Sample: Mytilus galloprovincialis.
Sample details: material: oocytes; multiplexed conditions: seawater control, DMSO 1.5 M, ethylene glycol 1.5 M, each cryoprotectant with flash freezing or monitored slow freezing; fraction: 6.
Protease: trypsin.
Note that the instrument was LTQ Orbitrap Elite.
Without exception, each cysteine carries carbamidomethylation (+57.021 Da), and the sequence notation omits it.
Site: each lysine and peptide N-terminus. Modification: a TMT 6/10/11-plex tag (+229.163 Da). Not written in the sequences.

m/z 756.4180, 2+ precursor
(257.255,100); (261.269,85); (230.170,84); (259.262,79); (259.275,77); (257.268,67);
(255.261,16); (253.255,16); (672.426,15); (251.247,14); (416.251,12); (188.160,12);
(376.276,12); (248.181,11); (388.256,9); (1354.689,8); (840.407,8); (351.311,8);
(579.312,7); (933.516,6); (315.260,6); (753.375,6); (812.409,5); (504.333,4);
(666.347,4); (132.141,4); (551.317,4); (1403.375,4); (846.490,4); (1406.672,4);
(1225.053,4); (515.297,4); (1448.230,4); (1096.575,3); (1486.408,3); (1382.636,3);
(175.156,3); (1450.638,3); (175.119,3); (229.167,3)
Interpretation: WYSSSPAQK (90%)
Modified residues: only the fixed ones
Elemental formula: C64[13C]8H108N14[15N]2O19
Theoretical neutral mass: 1510.8186 Da
Precursor error: +1.9 ppm
Share of listed intensity explained: 25%
Bond coverage: 7 of 8
Stretches of unproven order: P6-A7
Marked peaks:
ion	m/z
tag ion	230.170
y4	672.426
b1	416.251
y1	376.276
a1	388.256
b5	840.407
b2	579.312
y7	933.516
b4	753.375
a5	812.409
y2	504.333
b3	666.347
a2	551.317
y6	846.490
y8	1096.575